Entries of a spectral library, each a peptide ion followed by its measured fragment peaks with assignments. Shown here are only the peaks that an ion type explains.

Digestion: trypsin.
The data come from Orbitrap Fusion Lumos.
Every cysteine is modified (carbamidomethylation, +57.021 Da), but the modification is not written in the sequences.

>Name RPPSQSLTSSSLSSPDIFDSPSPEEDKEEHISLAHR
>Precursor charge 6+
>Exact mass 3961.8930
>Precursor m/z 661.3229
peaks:
120.081 <18.0> [imm. F]
157.097 <7.1> [internal PS-CO]
173.128 <12.3> [internal SL-CO]
175.119 <7.9> [y1]
185.091 <10.5> [internal PS]
201.123 <8.2> [internal SL]
213.086 <20.1> [internal PD]
263.102 <5.5> [internal FD]
300.118 <6.1> [internal SPD]
566.305 <7.8> [b5]
583.329 <25.8> [y5]
610.328 <6.9> [y10 2+]
635.323 <12.7> [b6-H2O]
653.335 <17.4> [b6]
696.414 <11.6> [y6]
766.418 <12.2> [b7]
833.473 <11.7> [y7]
849.456 <5.0> [b8-H2O]
867.467 <19.4> [b8]
936.491 <7.2> [b9-H2O]
962.507 <8.2> [y8]
980.974 <6.1> [y17 2+]
1091.556 <6.7> [y9]
1110.555 <10.8> [b11-H2O]
1112.012 <6.4> [y19 2+]
1463.721 <9.6> [y12]
1592.762 <6.4> [y13]
1671.799 <5.1> [y14-H2O]
1689.815 <100.0> [y14]
1776.849 <25.9> [y15]
1873.900 <33.8> [y16]
2075.958 <14.4> [y18]
//
How sure: firm, 99%

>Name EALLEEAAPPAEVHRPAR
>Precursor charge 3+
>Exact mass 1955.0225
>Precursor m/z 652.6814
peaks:
173.092 <6.2> [a2]
175.118 <4.4> [y1]
183.076 <4.8> [b2-H2O]
201.087 <22.2> [b2]
215.138 <2.9> [internal LE-CO]
243.135 <5.4> [internal LE]
259.091 <2.7> [internal EE]
296.159 <4.3> [b3-H2O]
312.118 <4.0> [internal EEA-H2O]
314.170 <14.8> [b3]
330.127 <5.2> [internal EEA]
343.207 <5.8> [y3]
372.175 <4.8> [internal LEE]
735.442 <2.8> [y6]
1015.533 <3.5> [y9-NH3]
1032.565 <12.5> [y9]
1112.594 <32.2> [y10-NH3]
1129.619 <100.0> [y10]
1200.659 <39.8> [y11]
1271.694 <47.6> [y12]
1382.724 <8.8> [y13-H2O]
1400.737 <58.2> [y13]
1512.765 <7.8> [y14-NH3]
1529.780 <73.8> [y14]
1642.859 <44.0> [y15]
//
How sure: firm, 99%

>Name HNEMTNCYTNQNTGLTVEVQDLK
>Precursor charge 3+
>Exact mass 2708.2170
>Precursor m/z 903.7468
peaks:
110.071 <55.6> [imm. H]
136.075 <57.4> [imm. Y]
147.113 <18.5> [y1]
201.123 <15.3> [internal TV]
216.098 <27.0> [internal TN]
226.082 <17.4> [internal NE-H2O]
244.092 <22.8> [internal NE]
252.109 <50.6> [b2]
260.197 <40.4> [y2]
330.166 <16.8> [internal TVE]
343.160 <31.4> [internal VQD]
363.140 <27.5> [b3-H2O]
375.224 <34.4> [y3]
381.150 <31.2> [b3]
472.203 <15.2> [internal EVQD]
485.271 <17.0> [y4-H2O]
486.258 <25.2> [y4-NH3]
503.282 <46.2> [y4]
512.191 <43.2> [b4]
595.227 <23.0> [b5-H2O]
602.350 <61.0> [y5]
613.238 <25.3> [b5]
709.269 <28.5> [b6-H2O]
727.280 <52.7> [b6]
731.393 <71.0> [y6]
796.302 <18.7> [b13-NH3 2+]
830.459 <51.5> [y7]
887.312 <84.5> [b7]
931.510 <100.0> [y8]
1044.596 <20.1> [y9]
1050.372 <46.4> [b8]
1101.614 <75.6> [y10]
1133.408 <30.9> [b9-H2O]
1151.419 <43.7> [b9]
1202.665 <34.3> [y11]
1265.465 <29.6> [b10]
1316.701 <25.5> [y12]
1393.516 <16.1> [b11]
1591.586 <30.7> [b13-NH3]
//
How sure: firm, 99%

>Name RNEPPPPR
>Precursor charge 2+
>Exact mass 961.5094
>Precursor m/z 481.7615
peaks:
175.119 <6.5> [y1]
271.150 <2.0> [b2]
297.653 <2.5> [b5 2+]
352.197 <2.3> [y3-NH3]
372.200 <2.8> [a3]
400.193 <10.7> [b3]
497.247 <7.6> [b4]
563.330 <14.5> [y5]
788.404 <2.5> [b7]
806.425 <4.0> [y7]
962.515 <100.0> [parent]
//
How sure: firm, 99%

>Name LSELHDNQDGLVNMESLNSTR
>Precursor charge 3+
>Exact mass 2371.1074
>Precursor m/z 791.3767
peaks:
110.071 <6.4> [imm. H]
173.128 <4.2> [a2]
175.119 <8.5> [y1]
201.123 <5.2> [b2]
214.119 <7.0> [internal VN]
246.090 <4.7> [internal NM]
312.155 <3.6> [b3-H2O]
363.200 <6.6> [y3]
375.131 <4.3> [internal NME]
477.243 <17.3> [y4]
590.325 <12.9> [y5]
677.357 <59.4> [y6]
695.335 <5.5> [b6]
788.382 <9.6> [y7-H2O]
806.400 <57.7> [y7]
809.381 <4.4> [b7]
937.437 <44.4> [b8]
1034.453 <26.6> [b9-H2O]
1051.478 <100.0> [y9]
1081.484 <4.5> [a10]
1092.459 <20.3> [b10-NH3]
1109.483 <58.0> [b10]
1133.523 <5.6> [y10-NH3]
1150.547 <19.9> [y10]
1194.572 <24.2> [a11]
1222.568 <38.0> [b11]
1321.631 <8.2> [b12]
//
How sure: firm, 99%

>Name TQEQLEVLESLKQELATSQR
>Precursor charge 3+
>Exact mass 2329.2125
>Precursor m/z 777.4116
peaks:
230.113 <77.7> [b2]
243.133 <23.7> [internal LE]
258.107 <29.4> [internal QE]
359.156 <21.1> [b3]
491.254 <21.2> [y4]
562.293 <38.3> [y5]
600.299 <22.2> [b5]
675.375 <24.5> [y6]
751.915 <30.5> [y13 2+]
801.451 <27.7> [y14 2+]
804.421 <39.1> [y7]
932.477 <86.4> [y8]
1060.572 <58.3> [y9]
1260.686 <76.3> [y11]
1389.730 <65.7> [y12]
1502.806 <35.6> [y13]
1601.888 <17.4> [y14]
1712.923 <19.3> [y15-H2O]
1730.930 <73.7> [y15]
1844.009 <65.6> [y16]
1955.049 <34.7> [y17-NH3]
2083.109 <41.6> [y18-H2O]
2101.112 <100.0> [y18]
//
How sure: firm, 99%